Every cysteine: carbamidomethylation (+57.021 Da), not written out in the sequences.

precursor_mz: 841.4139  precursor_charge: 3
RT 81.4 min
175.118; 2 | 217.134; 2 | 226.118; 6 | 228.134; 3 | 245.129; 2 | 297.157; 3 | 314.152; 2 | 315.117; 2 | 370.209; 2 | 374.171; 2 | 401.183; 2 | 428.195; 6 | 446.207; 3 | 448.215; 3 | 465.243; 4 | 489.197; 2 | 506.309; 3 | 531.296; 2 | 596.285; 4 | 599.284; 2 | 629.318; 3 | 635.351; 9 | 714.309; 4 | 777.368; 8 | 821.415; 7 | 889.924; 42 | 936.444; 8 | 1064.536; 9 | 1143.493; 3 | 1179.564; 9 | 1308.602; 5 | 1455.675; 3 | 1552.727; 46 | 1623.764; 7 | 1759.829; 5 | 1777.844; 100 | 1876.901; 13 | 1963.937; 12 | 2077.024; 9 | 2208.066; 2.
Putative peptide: GGLSMLSVPGAPFEDKDADEALFR
ID confidence: very high, 99%
PTMs: none
Chemical formula: C111H172N28O37S
Precursor error: +1.6 ppm
Explained intensity: 77%
Bonds covered: 17 of 23
From protein: Uncharacterized protein (SMACR_01553, A0A8S9A366)
Protein positions: 365-388
Taxon: Sordaria macrospora
Order not fixed by the main ion series: G1-L3, P9-G10, A18-D19, A21-F23
Labelled peaks:
mz,ion
175.118,y1
226.118,internal PGA
228.134,b3
245.129,internal ML
297.157,b4-H2O
374.171,internal PFE
428.195,b5-H2O
446.207,b5
489.197,internal PFED
506.309,y4
599.284,internal PGAPFE
635.351,y5
821.415,y7
936.444,y8
1064.536,y9
1179.564,y10
1308.602,y11
1455.675,y12
1552.727,y13
1623.764,y14
1759.829,y16-H2O
1777.844,y16
1876.901,y17
1963.937,y18
2077.024,y19
2208.066,y20

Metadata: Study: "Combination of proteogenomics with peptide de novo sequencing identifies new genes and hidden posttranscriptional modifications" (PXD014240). organism=Sordaria macrospora. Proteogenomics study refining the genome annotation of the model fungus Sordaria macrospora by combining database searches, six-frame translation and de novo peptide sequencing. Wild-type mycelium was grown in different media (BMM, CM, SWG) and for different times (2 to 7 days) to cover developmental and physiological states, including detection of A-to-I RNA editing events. Sample details: strain: R19027 (wild type); genotype: wild type; genome: PRJNA391581; material: mycelium; time: 7 days; medium: BMM liquid medium; method: trypsin digestion, pH 8. Protease used: trypsin.